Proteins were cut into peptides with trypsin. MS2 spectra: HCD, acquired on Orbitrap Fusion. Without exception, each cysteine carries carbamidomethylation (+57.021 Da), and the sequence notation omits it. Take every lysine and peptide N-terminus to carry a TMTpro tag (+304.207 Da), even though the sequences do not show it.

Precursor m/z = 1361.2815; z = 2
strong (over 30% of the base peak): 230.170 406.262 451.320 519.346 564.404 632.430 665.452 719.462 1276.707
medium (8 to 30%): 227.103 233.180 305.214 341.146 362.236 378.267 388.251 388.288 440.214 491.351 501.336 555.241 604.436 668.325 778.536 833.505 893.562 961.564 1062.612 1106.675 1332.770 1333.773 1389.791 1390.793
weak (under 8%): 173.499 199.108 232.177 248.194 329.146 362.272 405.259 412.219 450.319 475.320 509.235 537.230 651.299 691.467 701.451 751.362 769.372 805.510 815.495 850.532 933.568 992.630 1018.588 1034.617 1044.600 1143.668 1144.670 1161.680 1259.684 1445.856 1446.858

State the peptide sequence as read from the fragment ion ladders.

Neutral precursor mass: 2720.548 Da, from m/z 1361.2815 at charge 2+.

y series, C-terminal end first, starting from the mass of water plus a proton (19.018):
y1 451.320: +432.302 = K(+304.21)
y2 564.404: +113.084 = L/I
y3 665.452: +101.048 = T
y4 778.536: +113.084 = L/I
y5 893.562: +115.026 = D
y6 992.630: +99.068 = V
y7 1106.675: +114.045 = N
y9 1332.770: +226.095 = possibly E + P
y10 1445.856: +113.086 = L/I
The last y ion falls 1275.70 short of MH+, which corresponds to an open gap

b series, read from the N-terminus, beginning at a proton (1.007):
b1 406.262: +405.255 = T with the terminal +304.21
b2 519.346: +113.084 = L/I
b3 632.430: +113.084 = L/I
b4 719.462: +87.032 = S
b5 833.505: +114.043 = N
b6 961.564: +128.059 = Q
b7 1062.612: +101.048 = T
b8 1161.680: +99.068 = V
b9 1276.707: +115.027 = D
b10 1389.791: +113.084 = L/I

From these steps alone: TLLSNQTVDL[226.095 Da]NVDLTLK. Read L as L or I.

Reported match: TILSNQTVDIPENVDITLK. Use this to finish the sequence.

- PE: calculated 226.095, observed 226.095
Calculated mass 2720.546 Da; observed 2720.548 Da.

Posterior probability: 99%
Fragment matches:
  199.108 int. PE-28
  227.103 int. PE
  305.214 tag ion
  329.146 int. NVD
  341.146 int. PEN
  378.267 a1
  406.262 b1
  440.214 int. PENV
  451.320 y1
  491.351 a2
  501.336 b2-18
  519.346 b2
  555.241 int. PENVD
  564.404 y2
  604.436 a3
  632.430 b3
  665.452 y3
  668.325 int. PENVDI
  691.467 a4
  701.451 b4-18
  719.462 b4
  778.536 y4
  805.510 a5
  815.495 b5-18
  833.505 b5
  893.562 y5
  933.568 a6
  961.564 b6
  992.630 y6
  1034.617 a7
  1044.600 b7-18
  1062.612 b7
  1106.675 y7
  1143.668 b8-18
  1144.670 b8-18 isotope
  1161.680 b8
  1259.684 b9-17
  1276.707 b9
  1332.770 y9
  1333.773 y9 isotope
  1389.791 b10
  1390.793 b10 isotope
  1445.856 y10
  1446.858 y10 isotope